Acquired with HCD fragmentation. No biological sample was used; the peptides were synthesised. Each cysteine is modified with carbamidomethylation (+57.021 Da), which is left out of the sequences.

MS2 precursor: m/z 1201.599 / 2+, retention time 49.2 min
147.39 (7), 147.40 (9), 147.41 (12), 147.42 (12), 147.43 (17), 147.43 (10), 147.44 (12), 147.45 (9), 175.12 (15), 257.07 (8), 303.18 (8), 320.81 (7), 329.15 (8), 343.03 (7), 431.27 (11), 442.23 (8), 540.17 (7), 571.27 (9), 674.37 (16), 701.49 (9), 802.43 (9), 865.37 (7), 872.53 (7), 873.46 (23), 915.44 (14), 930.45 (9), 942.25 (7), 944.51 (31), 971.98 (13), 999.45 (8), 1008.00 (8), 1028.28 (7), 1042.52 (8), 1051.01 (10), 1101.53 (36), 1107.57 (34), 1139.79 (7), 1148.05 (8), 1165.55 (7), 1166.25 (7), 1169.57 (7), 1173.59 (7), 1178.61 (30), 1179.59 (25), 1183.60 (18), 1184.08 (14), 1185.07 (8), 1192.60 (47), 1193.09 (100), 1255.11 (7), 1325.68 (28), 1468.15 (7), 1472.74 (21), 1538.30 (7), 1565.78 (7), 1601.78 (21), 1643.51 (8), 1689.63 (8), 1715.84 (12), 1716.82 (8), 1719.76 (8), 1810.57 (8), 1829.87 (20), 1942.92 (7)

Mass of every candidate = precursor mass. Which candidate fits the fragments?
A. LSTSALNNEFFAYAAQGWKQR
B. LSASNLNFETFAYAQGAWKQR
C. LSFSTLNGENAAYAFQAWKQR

Best fit: A
Matches (b and y ions) = 20 for A, 9 for B and 4 for C.

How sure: confident
Marked peaks: 1193.09 is precursor-NH3++, 1192.60 is precursor-H2O++, 1101.53 is y19++, 1107.57 is y9+, 944.51 is y8+, 1178.61 is y10+, 1325.68 is y11+, 873.46 is y7+, 1472.74 is y12+, 1601.78 is y13+, 1829.87 is y15+, 674.37 is y5+, 175.12 is y1+, 915.44 is y15++, 971.98 is y16++, 1715.84 is y14+, 431.27 is y3+, 1051.01 is y18++, 930.45 is b9+, 802.43 is y6+, 442.23 is b5-H2O+, 303.18 is y2+, 1042.52 is y18-NH3++, 1942.92 is y16+